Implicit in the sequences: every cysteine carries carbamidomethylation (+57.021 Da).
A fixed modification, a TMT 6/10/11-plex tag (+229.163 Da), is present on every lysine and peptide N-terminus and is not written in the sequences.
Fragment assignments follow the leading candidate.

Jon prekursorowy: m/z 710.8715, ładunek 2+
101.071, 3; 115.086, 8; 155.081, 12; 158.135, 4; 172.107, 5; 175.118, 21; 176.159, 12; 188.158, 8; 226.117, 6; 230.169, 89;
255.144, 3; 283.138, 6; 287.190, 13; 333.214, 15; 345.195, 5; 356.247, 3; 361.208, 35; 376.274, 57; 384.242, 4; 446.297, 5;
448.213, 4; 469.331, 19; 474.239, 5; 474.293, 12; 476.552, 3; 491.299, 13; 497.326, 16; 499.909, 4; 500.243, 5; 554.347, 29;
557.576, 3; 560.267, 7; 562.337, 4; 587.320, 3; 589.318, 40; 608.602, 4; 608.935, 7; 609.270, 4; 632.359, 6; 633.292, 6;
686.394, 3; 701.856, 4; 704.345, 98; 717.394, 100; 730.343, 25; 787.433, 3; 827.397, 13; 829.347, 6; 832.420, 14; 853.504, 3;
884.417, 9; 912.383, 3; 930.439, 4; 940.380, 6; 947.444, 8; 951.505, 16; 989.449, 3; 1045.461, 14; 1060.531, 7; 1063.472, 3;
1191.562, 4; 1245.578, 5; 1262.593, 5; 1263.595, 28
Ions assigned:
- y1 +K, 376.274
- y2 +D, 491.299
- y4 +PE, 717.394
- y5 +D, 832.420
- y6 +D, 947.444
- y7 +I, 1060.531
- b1 +M, 361.208
- b2 +I, 474.293
- b3 +D, 589.318
- b4 +D, 704.345
- b6 +PE, 930.439
- b7 +D, 1045.461
- a1, 333.214
- a2, 446.297
- intact tag, 230.169
Peptide call: MIDDPEDK [0.99]
Modifications: only the fixed ones | Chemical formula: C55[13C]8H103N11[15N]2O21S | Calculated monoisotopic mass: 1419.7321 Da | Precursor error: -2.6 ppm | Share of listed intensity explained: 57% | Protein's organism: Nematostella vectensis

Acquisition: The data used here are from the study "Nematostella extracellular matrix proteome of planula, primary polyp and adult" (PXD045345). In terms of species, the sample is from Nematostella vectensis. Mesoglea decellularized with N-lauryl-sarcosinate and water washes; proteins solubilized in 1 M DTT at 90 °C, TCA precipitated, SP3 trypsin digestion, TMT10plex labelling pooled as TMT9plex, offline high pH RP fractionation, LC-MS/MS on Q Exactive. Sample details: material: decellularized mesoglea (extracellular matrix). Enzymatic digestion was performed using trypsin. MS instrument: Q Exactive.